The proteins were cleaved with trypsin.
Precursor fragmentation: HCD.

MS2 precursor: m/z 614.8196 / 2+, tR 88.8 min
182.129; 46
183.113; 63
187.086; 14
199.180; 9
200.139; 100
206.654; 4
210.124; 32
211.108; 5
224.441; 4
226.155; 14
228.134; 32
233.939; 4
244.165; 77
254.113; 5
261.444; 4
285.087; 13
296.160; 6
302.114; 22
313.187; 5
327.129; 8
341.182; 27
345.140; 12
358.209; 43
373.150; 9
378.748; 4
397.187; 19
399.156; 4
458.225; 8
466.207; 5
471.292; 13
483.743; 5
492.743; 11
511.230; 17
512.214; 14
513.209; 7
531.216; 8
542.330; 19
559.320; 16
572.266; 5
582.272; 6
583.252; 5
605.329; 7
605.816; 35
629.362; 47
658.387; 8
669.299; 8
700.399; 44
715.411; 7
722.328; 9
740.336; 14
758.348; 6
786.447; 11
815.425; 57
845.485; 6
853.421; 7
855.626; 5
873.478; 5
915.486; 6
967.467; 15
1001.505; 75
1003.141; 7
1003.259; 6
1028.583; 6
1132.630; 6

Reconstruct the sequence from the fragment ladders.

The precursor at m/z 614.8196 with charge 2+ has a neutral mass of 1227.625 Da.

From a start of water plus a proton (19.018), the y ions read from the C-terminal end:
y2 244.165: +225.147 = maybe K + P; order not shown
y3 358.209: +114.044 = N
y4 471.292: +113.083 = L/I
y5 542.330: +71.038 = A
y6 629.362: +87.032 = S
y7 700.399: +71.037 = A
y8 815.425: +115.026 = D
y9 1001.505: +186.080 = W
Mass difference, last y ion to MH+: 227.13 = maybe A + R, or L/I + N, or Q + V; order not shown

b series | from N-terminus | start H+ (1.007):
b2 228.134: +227.127 = maybe A + R, or L/I + N, or Q + V; order not shown
b? 758.348: +530.214 = an unread stretch

These singly charged ions give only part of the sequence: [227.127]WDASALN[225.147]. Mass does not tell L from I, so L stands for either.

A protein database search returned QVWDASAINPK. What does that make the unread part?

227.127 = QV (calculated 227.127)
225.147 = PK (calculated 225.148)
Peptide mass: 1227.625 Da (calculated).

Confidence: almost certain, 99%
Fragment matches: 200.139 a2, 210.124 b2-H2O, 211.108 b2-NH3, 226.155 y2-H2O, 228.134 b2, 244.165 y2, 302.114 internal-WD, 341.182 y3-NH3, 345.140 internal-DASA, 358.209 y3, 373.150 internal-WDA, 397.187 b3-NH3, 471.292 y4, 492.743 y9-NH3^2, 511.230 b4-H2O, 512.214 b4-NH3, 542.330 y5, 582.272 b5-H2O, 583.252 b5-NH3, 605.816 parent-H2O^2, 629.362 y6, 669.299 b6-H2O, 700.399 y7, 740.336 b7-H2O, 758.348 b7, 815.425 y8, 853.421 b8-H2O, 967.467 b9-H2O, 1001.505 y9
Apparently also in the isolation window: LMAHDENNEAGVGDLVR (3+), giving 559.320 y5, 658.387 y6, 715.411 y7, 786.447 y8, 915.486 y9